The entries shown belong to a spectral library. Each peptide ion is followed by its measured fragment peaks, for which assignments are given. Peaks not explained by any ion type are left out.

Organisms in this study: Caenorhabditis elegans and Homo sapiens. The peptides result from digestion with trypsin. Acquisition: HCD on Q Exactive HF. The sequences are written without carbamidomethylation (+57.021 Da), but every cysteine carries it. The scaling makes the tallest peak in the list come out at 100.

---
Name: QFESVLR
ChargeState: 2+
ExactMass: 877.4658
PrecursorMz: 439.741
m_z: [72.081, 84.045, 86.097, 101.072, 102.056, 120.081, 158.093, 175.119, 259.108, 271.177, 288.203, 387.272, 430.736, 474.307, 585.338, 603.346]
abundance: [26, 16, 100, 9, 19, 32, 7, 27, 4, 4, 9, 4, 13, 13, 5, 13]
ion: ["Imm-V", "Imm-E-H2O", "Imm-L/I", "a1", "Imm-E", "Imm-F", "y1-NH3", "y1", "b2-NH3", "y2-NH3", "y2", "y3", "p-H2O 2+", "y4", "y5-H2O", "y5"]
Est. probability: 0.99